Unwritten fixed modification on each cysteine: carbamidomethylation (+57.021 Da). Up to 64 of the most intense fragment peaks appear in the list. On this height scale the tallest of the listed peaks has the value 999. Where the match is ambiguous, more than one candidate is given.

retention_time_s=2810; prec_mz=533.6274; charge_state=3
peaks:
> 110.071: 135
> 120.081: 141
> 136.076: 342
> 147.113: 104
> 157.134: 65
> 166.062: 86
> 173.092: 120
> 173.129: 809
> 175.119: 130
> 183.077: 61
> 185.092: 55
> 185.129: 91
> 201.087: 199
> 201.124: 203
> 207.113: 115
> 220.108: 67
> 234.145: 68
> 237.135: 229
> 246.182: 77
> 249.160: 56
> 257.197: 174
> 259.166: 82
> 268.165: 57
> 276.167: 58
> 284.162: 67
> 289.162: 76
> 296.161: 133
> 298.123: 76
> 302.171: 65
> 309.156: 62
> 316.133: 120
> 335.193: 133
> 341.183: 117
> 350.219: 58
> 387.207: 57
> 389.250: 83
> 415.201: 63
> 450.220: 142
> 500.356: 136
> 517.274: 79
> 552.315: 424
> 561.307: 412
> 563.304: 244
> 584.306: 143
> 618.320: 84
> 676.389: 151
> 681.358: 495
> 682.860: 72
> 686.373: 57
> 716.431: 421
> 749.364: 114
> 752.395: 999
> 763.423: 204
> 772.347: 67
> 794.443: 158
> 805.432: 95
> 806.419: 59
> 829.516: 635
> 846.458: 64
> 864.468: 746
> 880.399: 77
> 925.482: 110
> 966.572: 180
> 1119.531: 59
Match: SAEKPAPIMIPSMVK - 99%
PTMs: none; Molecular formula: C71H123N17O20S2; Share of listed intensity explained: 15%; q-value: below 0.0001; Order not shown by the fragments: S1-A6, P11-M13
Assignments:
y1 147.11
y2 246.18
b7(2+) 341.18
y5 561.31
b6 584.31
b7 681.36
b8 794.44
y7 805.43
b9 925.48
Probable co-eluting peptide: VHITDLVLR (2+), giving y1 175.12, b2 237.14, b3 350.22, y4 500.36, y6 716.43, y7 829.52, y8 966.57

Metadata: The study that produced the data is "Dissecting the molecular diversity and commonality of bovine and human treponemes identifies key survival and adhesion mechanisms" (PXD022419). Sample conditions: organism: Treponema phagedenis; material: cell pellet. Proteins were digested with trypsin. Instrument: Q Exactive.